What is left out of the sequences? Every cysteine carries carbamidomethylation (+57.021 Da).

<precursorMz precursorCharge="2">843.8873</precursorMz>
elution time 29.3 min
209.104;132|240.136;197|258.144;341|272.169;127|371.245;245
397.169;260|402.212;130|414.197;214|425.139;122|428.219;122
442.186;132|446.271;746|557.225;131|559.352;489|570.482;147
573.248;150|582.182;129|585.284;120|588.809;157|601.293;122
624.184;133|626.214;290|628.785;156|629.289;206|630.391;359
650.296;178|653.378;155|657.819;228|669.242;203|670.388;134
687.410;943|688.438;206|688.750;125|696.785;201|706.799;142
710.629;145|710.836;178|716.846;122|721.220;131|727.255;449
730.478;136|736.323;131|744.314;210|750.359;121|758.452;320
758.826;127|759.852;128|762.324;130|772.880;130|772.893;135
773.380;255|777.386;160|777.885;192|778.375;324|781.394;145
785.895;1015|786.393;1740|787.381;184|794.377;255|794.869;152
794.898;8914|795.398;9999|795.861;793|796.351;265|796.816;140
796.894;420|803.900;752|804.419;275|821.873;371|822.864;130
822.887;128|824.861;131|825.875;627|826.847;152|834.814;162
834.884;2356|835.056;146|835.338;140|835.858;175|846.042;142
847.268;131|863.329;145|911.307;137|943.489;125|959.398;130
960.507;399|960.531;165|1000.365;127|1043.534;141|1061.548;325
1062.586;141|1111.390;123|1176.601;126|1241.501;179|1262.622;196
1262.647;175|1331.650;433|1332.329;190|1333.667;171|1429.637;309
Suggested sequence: KES(+79.97)SNTDSAGALGTLR
Estimated probability: 0.90
Runners-up: KESS(+79.97)NTDSAGALGTLR (confidence 0.05)
Mods: phosphorylation on S3; Formula: C64H112N21O30P; Intensity explained: 65%; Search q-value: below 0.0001; Protein match: Nitric oxide synthase 3 (NOS3, P29474); Position in protein: 631-646; Taxon: Homo sapiens; Neutral mass: 1685.760 Da
Labelled peaks, assuming the first: 240.14: b_2-H2O, 258.14: b_2, 371.25: y_3-H2O, 414.20: b_4-H3PO4, 425.14: b_3, 446.27: y_4, 559.35: y_5, 626.21: b_5, 629.29: b_6-H3PO4, 630.39: y_6, 670.39: y_7-NH3, 687.41: y_7, 706.80: y_14-NH3++, 727.26: b_6, 744.31: b_7-H3PO4, 758.45: y_8, 794.90: precursor-H3PO4++, 795.40: precursor-H3PO4++ M+1, 834.88: precursor-H2O++, 911.31: b_8-H2O, 943.49: y_10-NH3, 959.40: b_10-H3PO4, 960.51: y_10, 1000.37: b_9, 1043.53: y_11-H2O, 1061.55: y_11, 1111.39: b_11-NH3, 1241.50: b_12, 1262.62: y_13, 1331.65: y_14-H3PO4, 1429.64: y_14

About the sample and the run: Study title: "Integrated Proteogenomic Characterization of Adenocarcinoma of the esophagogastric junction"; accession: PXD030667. Organism(s): Homo sapiens. enzyme=trypsin. Instrument: autoflex.